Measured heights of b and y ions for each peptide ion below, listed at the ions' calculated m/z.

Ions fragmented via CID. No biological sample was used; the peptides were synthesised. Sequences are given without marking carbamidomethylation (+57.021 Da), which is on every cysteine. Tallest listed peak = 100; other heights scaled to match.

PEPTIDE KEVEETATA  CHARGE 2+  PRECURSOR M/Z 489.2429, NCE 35
191.10 19 y(2)
258.14 21 b(2)
262.14 2 y(3)
308.15 1 b(5)++
357.21 7 b(3)
363.19 6 y(4)
444.72 100 b(8)++
615.30 13 b(5)
621.27 5 y(6)
716.35 8 b(6)
720.34 12 y(7)
787.38 35 b(7)
849.38 1 y(8)
888.43 14 b(8)

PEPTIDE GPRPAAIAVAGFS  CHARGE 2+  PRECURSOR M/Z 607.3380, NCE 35
253.12 4 y(2)
310.14 2 y(3)
311.18 1 b(3)
332.20 1 b(7)++
367.72 2 b(8)++
381.18 7 y(4)
408.24 1 b(4)
417.25 5 b(9)++
452.77 10 b(10)++
479.27 1 b(5)
480.25 3 y(5)
481.28 39 b(11)++
530.30 1 y(11)++
550.31 2 b(6)
551.28 8 y(6)
554.82 100 b(12)++
578.83 3 y(12)++
663.39 7 b(7)
664.37 3 y(7)
734.43 7 b(8)
735.40 2 y(8)
806.44 1 y(9)
833.50 22 b(9)
903.49 1 y(10)
904.54 17 b(10)
961.56 17 b(11)
1059.59 1 y(11)
1108.63 1 b(12)
1156.65 1 y(12)

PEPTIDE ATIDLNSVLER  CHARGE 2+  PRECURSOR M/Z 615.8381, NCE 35
173.09 1 b(2)
175.12 2 y(1)
286.18 4 b(3)
304.16 27 y(2)
401.20 23 b(4)
415.74 1 y(7)++
417.25 67 y(3)
473.25 1 y(8)++
514.29 26 b(5)
516.31 22 y(4)
529.80 100 y(9)++
580.32 7 y(10)++
603.35 48 y(5)
628.33 6 b(6)
715.36 6 b(7)
717.39 95 y(6)
814.43 14 b(8)
830.47 37 y(7)
927.51 11 b(9)
945.50 70 y(8)
1056.56 5 b(10)
1058.58 27 y(9)
1159.63 1 y(10)

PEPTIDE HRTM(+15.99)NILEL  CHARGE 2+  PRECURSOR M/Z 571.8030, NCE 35
261.14 2 y(2)
294.17 3 b(2)
374.23 2 y(3)
385.19 12 b(6)++
395.21 1 b(3)
441.73 30 b(7)++
503.27 1 y(8)++
506.26 100 b(8)++
542.25 2 b(4)
601.36 1 y(5)
656.29 2 b(5)
748.39 1 y(6)
769.38 8 b(6)
849.44 1 y(7)
882.46 13 b(7)
1005.54 1 y(8)
1011.50 1 b(8)

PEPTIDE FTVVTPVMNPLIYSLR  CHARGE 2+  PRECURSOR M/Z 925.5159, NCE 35
288.20 1 y(2)
348.19 3 b(3)
375.24 1 y(3)
447.26 5 b(4)
488.28 1 y(8)++
538.30 18 y(4)
548.31 14 b(5)
553.80 1 y(9)++
645.36 1 b(6)
651.38 8 y(5)
651.87 8 y(11)++
702.39 9 y(12)++
744.43 4 b(7)
751.92 2 y(13)++
764.47 2 y(6)
801.46 5 y(14)++
861.52 19 y(7)
875.47 5 b(8)
975.56 14 y(8)
1086.57 2 b(10)
1106.60 8 y(9)
1199.65 3 b(11)
1205.67 3 y(10)
1302.72 100 y(11)
1312.73 10 b(12)
1403.77 29 y(12)
1475.80 2 b(13)
1502.84 3 y(13)
1675.91 1 b(15)